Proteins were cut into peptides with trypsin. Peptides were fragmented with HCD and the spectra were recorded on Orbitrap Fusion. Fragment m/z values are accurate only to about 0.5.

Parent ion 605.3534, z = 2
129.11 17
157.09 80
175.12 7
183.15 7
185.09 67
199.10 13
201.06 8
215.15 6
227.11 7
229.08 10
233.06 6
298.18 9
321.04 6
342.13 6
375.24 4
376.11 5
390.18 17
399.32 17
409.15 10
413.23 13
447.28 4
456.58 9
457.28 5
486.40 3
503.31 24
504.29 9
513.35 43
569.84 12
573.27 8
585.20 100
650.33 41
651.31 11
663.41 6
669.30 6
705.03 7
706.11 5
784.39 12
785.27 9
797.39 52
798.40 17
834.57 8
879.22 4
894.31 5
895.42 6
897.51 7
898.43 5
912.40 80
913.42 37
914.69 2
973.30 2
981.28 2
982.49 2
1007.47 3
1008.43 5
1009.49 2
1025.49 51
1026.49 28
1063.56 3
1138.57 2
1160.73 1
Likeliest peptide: ALLDFFLSRK - 99%
Modified residues: none; Elemental formula: C58H92N14O14; Error: +0.4 ppm; Share of listed intensity explained: 69%; Backbone bonds with an ion: 8 of 9; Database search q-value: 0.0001; Neutral mass: 1208.692 Da; Order taken from the database: S8-R9
What each peak is: y3 (390.18), y4 (503.31), y5 (650.33), y6 (797.39), y6(2+) (399.32), y7 (912.40), y7(2+) (456.58), y8 (1025.49), y8(2+) (513.35), y9 (1138.57), y9(2+) (569.84), b2 (185.09), b3 (298.18), b4 (413.23), b9 (1063.56), y1-H2O (129.11), y7-NH3 (895.42), y8-H2O (1007.47), y8-NH3 (1008.43), a2 (157.09), y4 iso1 (504.29), y5 iso1 (651.31), y6 iso1 (798.40), y7 iso1 (913.42), y8-NH3 iso1 (1009.49), y8 iso1 (1026.49)